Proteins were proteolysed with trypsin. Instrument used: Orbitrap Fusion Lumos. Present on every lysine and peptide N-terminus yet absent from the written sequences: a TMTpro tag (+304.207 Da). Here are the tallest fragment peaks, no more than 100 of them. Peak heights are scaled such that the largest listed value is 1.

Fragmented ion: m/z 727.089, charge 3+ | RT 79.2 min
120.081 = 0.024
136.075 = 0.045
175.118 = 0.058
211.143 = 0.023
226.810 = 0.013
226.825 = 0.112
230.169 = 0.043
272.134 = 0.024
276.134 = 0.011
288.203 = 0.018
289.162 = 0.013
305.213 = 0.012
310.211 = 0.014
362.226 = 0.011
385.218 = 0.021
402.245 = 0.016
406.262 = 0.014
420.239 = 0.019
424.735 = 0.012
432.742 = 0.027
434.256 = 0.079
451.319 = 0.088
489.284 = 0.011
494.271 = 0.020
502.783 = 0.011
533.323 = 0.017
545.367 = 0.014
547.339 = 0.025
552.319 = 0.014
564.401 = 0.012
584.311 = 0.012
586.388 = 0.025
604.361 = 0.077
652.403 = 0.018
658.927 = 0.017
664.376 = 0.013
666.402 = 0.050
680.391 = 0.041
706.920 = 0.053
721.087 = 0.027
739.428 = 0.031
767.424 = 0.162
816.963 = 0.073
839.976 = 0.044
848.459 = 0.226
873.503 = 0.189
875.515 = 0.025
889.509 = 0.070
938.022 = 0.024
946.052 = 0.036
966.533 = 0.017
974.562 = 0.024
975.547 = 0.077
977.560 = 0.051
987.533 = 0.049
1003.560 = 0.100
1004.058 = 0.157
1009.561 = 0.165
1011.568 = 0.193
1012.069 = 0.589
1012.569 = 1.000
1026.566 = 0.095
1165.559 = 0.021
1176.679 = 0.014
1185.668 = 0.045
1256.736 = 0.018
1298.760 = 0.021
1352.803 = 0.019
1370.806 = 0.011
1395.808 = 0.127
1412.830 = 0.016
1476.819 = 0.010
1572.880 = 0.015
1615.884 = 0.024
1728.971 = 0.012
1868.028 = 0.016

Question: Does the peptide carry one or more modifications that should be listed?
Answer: No, none to report.

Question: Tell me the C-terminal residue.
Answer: Arginine, written R.

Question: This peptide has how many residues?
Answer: Number of residues: 17.

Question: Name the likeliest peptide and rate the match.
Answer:
- EIGYPLVVRPSYVLGGR 0.99

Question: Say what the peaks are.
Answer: 175.118 -> y1+ +R; 289.162 -> y3+ +GG; 402.245 -> y4+ +L; 664.376 -> y6+ +YV; 848.459 -> y8+ +PS; 424.735 -> y8++; 502.783 -> y9++ +R; 552.319 -> y10++ +V; 1412.830 -> y13+ +PLV; 706.920 -> y13++; 816.963 -> y15++ +GY; 873.503 -> y16++ +I; 434.256 -> b1+ +E; 547.339 -> b2+ +I; 604.361 -> b3+ +G; 767.424 -> b4+ +Y; 977.560 -> b6+ +PL; 666.402 -> b9++ +VVR; 839.976 -> b12++ +PSY; 889.509 -> b13++ +V; 946.052 -> b14++ +L; 974.562 -> b15++ +G; 272.134 -> y3-NH3+; 385.218 -> y4-NH3+; 987.533 -> y9-NH3+; 494.271 -> y9-NH3++; 1185.668 -> y11-NH3+; 1298.760 -> y12-NH3+; 1395.808 -> y13-NH3+; 1615.884 -> y15-NH3+; 1728.971 -> y16-NH3+; 406.262 -> a1+; 739.428 -> a4+; 721.087 -> prec-H2O+++; 310.211 -> int(PLV); 136.075 -> Y immonium; 305.213 -> whole tag

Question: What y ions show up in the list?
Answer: y1, y3, y4, y6, y8, y9, y10, y13, y15 and y16.